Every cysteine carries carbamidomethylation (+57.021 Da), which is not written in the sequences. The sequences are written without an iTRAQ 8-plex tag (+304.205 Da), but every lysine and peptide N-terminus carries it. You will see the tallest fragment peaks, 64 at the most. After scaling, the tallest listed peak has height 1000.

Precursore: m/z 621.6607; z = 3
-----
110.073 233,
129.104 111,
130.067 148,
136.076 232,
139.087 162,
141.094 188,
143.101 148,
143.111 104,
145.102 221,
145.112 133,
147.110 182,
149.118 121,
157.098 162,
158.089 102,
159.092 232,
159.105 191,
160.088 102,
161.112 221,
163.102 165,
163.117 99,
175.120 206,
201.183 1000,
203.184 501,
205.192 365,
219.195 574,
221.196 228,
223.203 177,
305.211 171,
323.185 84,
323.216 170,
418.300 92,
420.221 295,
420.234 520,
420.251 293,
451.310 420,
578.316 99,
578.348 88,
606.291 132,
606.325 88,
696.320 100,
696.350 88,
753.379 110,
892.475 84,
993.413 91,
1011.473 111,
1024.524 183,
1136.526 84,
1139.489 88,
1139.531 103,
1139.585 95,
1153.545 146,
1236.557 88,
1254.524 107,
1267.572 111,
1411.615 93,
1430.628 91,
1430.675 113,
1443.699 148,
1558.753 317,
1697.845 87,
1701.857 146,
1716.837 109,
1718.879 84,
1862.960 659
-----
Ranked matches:
#1 DWFRDEMQK | 0.98
Mods: only the fixed ones | Calculated mass: 1861.9606 Da | Precursor error: -0.2 ppm | Intensity explained: 20% | Organism: Felis catus
Identified fragments: 420.234 [b1+] | 451.310 [y1+] | 159.092 [imm. W] | 1024.524 [b5+] | 305.211 [intact tag] | 1443.699 [y8+] | 1153.545 [b6+] | 1267.572 [b7-NH3+] | 753.379 [b3+] | 578.316 [a2+] | 606.325 [b2+] | 1136.526 [b6-NH3+] | 892.475 [b4-NH3+]

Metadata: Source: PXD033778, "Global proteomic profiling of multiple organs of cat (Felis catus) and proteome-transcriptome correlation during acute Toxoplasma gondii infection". The sample derives from Felis catus. Recorded for this sample: time: 7 days post-infection. The digestion used trypsin. Run on TripleTOF 5600.